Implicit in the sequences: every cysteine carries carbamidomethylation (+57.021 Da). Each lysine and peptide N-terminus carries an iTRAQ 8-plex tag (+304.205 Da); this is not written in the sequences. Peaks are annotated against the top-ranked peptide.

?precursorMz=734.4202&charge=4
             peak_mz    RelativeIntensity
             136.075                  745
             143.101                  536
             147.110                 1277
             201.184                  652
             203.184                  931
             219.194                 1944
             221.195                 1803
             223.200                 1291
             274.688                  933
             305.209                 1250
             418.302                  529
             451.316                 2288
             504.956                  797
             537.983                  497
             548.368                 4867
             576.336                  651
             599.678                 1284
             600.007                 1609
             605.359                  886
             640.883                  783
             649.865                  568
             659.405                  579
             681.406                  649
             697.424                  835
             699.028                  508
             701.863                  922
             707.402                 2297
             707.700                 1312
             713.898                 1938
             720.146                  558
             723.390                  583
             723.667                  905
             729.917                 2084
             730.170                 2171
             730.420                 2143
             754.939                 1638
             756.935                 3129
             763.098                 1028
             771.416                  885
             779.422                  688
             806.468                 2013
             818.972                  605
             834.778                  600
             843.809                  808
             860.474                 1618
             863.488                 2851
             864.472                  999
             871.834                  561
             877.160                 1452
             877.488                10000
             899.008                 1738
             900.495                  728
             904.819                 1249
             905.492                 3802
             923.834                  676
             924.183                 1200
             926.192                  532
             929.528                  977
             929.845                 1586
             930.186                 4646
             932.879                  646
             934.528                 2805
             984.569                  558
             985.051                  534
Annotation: 136.075 Y immonium | 305.209 intact tag | 451.316 y1 | 605.359 b5++ | 640.883 b6++ | 649.865 y9++ | 681.406 y3 | 697.424 b7++ | 713.898 y10++ | 729.917 prec-H2O++++ | 730.170 prec-NH3++++ | 730.420 prec-NH3++++ M+1 | 754.939 b8++ | 763.098 y15+++ | 771.416 y11++ | 818.972 b9++ | 843.809 y17+++ | 863.488 y13++ | 877.488 y5-NH3 | 900.495 b10++ | 934.528 y6-NH3
Proposed sequence: TLEKEALDQYLAGGRTEK 99%
Precursor error: -2.5 ppm | Explained intensity: 40% | Backbone bonds with an ion: 10 of 17 | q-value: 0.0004 | Protein match: Cytochrome c-553 (pet J, Q8GTB5) | Residues: 75-92 | Neutral mass: 2933.652 Da | Stretches of unproven order: L2-E3, K4-E5, L11-R15, T16-E17

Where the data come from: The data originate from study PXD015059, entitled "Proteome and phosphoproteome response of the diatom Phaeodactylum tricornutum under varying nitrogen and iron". Sample from Phaeodactylum tricornutum. Sample details: material: cells. Enzymatic digestion was performed using trypsin. Data acquired on LTQ Orbitrap Velos.